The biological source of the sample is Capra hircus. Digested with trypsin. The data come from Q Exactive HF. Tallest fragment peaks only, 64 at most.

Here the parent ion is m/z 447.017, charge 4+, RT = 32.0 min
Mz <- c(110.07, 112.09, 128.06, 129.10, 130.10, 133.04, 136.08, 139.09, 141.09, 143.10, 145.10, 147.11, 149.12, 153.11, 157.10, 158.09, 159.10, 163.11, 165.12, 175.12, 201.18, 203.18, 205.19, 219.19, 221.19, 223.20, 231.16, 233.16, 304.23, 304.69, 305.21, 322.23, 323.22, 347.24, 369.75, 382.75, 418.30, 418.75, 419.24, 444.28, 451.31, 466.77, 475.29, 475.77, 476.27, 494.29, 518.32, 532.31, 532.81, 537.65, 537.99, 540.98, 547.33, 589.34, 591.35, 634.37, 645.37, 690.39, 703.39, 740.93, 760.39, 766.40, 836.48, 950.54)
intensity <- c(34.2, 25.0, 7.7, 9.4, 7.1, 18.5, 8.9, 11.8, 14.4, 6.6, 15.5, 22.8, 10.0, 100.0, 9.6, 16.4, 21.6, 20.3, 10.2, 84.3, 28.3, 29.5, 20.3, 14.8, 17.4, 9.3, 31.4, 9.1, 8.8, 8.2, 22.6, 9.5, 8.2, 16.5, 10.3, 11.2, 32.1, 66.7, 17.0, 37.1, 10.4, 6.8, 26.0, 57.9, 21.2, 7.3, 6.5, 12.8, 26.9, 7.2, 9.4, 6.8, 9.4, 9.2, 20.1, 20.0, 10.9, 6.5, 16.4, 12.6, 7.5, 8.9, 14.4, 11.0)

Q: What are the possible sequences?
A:
#1 [iTRAQ8plex]-RFIDNLK[iTRAQ8plex]DR 99%

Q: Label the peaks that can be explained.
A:
175.12 → y1
418.75 → b4 2+
475.77 → b5 2+
231.16 → b1 2+
532.81 → y6 2+
475.29 → y5 2+
112.09 → immonium R-NH3
305.21 → whole tag
591.35 → b2-NH3
158.09 → y1-NH3
836.48 → b4
532.31 → b6 2+
950.54 → b5
537.99 → b8 3+ isotope
589.34 → y7 2+
304.69 → b2 2+
537.65 → b8 3+
466.77 → b5-H2O 2+

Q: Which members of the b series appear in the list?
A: b1, b2, b4, b5, b6 and b8.